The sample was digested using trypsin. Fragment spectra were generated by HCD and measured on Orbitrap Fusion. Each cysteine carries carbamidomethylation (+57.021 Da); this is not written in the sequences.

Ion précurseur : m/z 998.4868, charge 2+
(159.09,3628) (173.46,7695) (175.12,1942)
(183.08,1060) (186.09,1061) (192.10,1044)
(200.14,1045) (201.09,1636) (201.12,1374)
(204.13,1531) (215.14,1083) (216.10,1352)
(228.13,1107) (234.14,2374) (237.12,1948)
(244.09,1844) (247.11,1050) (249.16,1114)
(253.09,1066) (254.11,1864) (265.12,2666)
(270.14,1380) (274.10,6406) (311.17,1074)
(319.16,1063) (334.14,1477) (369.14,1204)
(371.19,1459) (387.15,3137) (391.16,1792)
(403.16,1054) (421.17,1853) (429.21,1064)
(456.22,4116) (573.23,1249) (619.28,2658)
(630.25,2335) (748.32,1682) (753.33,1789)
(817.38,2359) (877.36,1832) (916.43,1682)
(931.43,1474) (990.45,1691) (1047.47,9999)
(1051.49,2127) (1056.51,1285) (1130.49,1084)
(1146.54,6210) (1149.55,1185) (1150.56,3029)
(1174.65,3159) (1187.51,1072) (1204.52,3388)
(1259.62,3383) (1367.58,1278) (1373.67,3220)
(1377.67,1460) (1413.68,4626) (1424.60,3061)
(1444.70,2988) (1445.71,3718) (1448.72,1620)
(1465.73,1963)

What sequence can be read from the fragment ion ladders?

The neutral mass calculated from the precursor m/z 998.4868 and charge 2+ is 1994.959 Da.

y ions, from the C-terminus, starting at water plus a proton (19.018):
y2 204.13: +185.11 = a mass that would fit G + K
y3 319.16: +115.03 = D
y4 456.22: +137.06 = H
y5 619.28: +163.06 = Y
y6 748.32: +129.04 = E
y7 877.36: +129.04 = E
y8 990.45: +113.09 = L/I
y9 1047.47: +57.02 = G
y10 1146.54: +99.07 = V
y11 1259.62: +113.08 = L/I
y12 1373.67: +114.05 = N
y13 1444.70: +71.03 = A
Spacing between the final y ion and MH+: 551.27 = a stretch of undetermined residues

b ladder as read from the N-terminus, with a proton (1.007) as the base:
b2 265.12: +264.11 = a mass that would fit T + Y
b? 1377.67: +1112.55 = a stretch of undetermined residues

Between the cleavages of b 265.12 and y 1444.70, by the precursor mass: 287.15 = a mass that would fit M + R

The steps fix [264.11 Da][287.15 Da]ANLVGLEEYHD[185.11 Da], where a mass stands for residues that they leave open. Read L as L or I.

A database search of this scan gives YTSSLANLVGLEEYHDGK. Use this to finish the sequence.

YT accounts for the 264.11 gap (calc. 264.111).
SSL accounts for the 287.15 gap (calc. 287.148).
GK accounts for the 185.11 gap (calc. 185.116).
Peptide mass: 1994.959 Da (calculated).

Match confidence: 99%
Ions assigned: y2 (204.13), a2 (237.12), b2-H2O (247.11), b2 (265.12), y3 (319.16), b3-H2O (334.14), b4-H2O (421.17), y4 (456.22), y5 (619.28), y6 (748.32), y7 (877.36), b17-H2O^2 (916.43), y8 (990.45), y9 (1047.47), y10 (1146.54), y11 (1259.62), y12 (1373.67), b13 (1377.67), y13 (1444.70), y13 isotope (1445.71)